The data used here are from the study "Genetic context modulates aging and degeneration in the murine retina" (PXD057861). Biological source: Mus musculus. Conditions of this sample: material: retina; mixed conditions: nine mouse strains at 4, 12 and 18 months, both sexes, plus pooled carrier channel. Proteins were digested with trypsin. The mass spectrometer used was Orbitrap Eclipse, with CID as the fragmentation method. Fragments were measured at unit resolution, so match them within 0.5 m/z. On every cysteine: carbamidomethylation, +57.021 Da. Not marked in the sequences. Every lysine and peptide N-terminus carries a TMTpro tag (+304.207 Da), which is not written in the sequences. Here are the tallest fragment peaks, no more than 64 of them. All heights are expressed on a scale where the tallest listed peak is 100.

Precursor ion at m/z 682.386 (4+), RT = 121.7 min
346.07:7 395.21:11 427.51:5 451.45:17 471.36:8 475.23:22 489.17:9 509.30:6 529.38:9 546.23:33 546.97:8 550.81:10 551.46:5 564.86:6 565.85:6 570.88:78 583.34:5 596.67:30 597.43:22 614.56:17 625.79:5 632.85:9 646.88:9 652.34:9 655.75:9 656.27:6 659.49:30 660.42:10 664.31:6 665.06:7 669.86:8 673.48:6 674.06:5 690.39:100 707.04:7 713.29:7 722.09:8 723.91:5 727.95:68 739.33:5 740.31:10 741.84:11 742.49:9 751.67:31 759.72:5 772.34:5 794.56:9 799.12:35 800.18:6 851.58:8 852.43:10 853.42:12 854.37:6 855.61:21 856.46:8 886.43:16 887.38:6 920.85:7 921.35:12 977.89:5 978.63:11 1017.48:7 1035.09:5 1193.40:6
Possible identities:
1) EKFSPLTANLMNLLAENGR (prob. 0.99)
PTMs: only the fixed ones
Molecular formula: C108[13C]14H202N28[15N]4O35S
Calculated mass: 2725.5082 Da
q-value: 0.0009
Protein: ATP synthase peripheral stalk subunit OSCP, mitochondrial (Atp5po, Q9DB20)
Neutral mass: 2725.515 Da
Order not fixed by the main ion series: E1-S4, P5-L6, T7-A8, N17-R19
Assigned peaks: 346.07 y3, 475.23 y4, 509.30 y9^2, 546.23 y5, 550.81 b4^2, 565.85 y10^2, 655.75 b6^2, 659.49 y6, 660.42 y6 isotope, 741.84 b8^2, 772.34 y7, 799.12 b9^2, 855.61 b10^2, 886.43 y8, 887.38 y8 isotope, 921.35 b11^2, 1017.48 y9